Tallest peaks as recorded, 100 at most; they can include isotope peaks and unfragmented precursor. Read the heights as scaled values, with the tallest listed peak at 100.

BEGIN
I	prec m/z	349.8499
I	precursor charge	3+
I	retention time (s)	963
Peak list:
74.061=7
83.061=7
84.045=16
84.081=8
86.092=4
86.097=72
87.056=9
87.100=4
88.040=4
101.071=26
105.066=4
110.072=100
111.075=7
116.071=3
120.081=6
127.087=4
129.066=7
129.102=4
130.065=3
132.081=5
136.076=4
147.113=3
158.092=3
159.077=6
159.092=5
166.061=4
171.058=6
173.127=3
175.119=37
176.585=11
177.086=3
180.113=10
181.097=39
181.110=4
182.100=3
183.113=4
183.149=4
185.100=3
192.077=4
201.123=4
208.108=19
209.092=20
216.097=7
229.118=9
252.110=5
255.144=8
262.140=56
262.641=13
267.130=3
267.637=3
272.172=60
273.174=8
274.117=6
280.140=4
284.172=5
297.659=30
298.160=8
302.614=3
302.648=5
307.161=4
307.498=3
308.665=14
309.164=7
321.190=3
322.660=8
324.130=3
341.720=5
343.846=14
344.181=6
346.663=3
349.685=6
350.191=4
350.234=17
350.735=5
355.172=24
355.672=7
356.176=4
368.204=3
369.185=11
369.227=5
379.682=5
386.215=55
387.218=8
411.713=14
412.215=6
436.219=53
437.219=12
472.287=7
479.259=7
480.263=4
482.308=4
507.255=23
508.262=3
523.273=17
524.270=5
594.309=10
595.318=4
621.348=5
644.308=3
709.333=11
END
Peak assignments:
y1 +R 175.119
y2 +P 272.172
y3 +N 386.215
y4 +H 523.273
y4++ 262.140
y5 +A 594.309
y5++ 297.659
y6 +D 709.333
y6++ 355.172
y7++ +L 411.713
y8+++ +P 307.161
y1-NH3 158.092
y2-NH3 255.144
y3-H2O 368.204
y3-NH3 369.185
y3-NH3++ 185.100
y6-NH3++ 346.663
b2-H2O 208.108
b2-NH3 209.092
b3-H2O 321.190
b4-H2O 436.219
b5-H2O 507.255
b6-H2O++ 322.660
b7-H2O++ 379.682
a1 101.071
precursor-H2O+++ 343.846
precursor++ 524.270
internal LD-CO 201.123
internal LD 229.118
internal HN 252.110
internal DAH 324.130
immonium Q-NH3 84.045
immonium L/I 86.097
immonium N 87.056
immonium D 88.040
immonium H 110.072
immonium L/I iso1 87.100
immonium H iso1 111.075
y4++ iso1 262.641
y2 iso1 273.174
y5++ iso1 298.160
y8+++ iso1 307.498
precursor-H2O+++ iso1 344.181
y6++ iso1 355.672
y6++ iso2 356.176
y3 iso1 387.218
y7++ iso1 412.215
b4-H2O iso1 437.219
b5-H2O iso1 508.262
y5 iso1 595.318
Possible sequences:
1. QPLDAHNPR, high, 99%
Formula: C44H70N16O14
Theoretical neutral mass: 1046.5257 Da
Matched intensity: 74%
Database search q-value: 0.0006
Observed mass: 1046.528 Da
Order not fixed by the main ion series: none

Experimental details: Digestion protease: trypsin. Instrument = Q Exactive; fragmentation = HCD.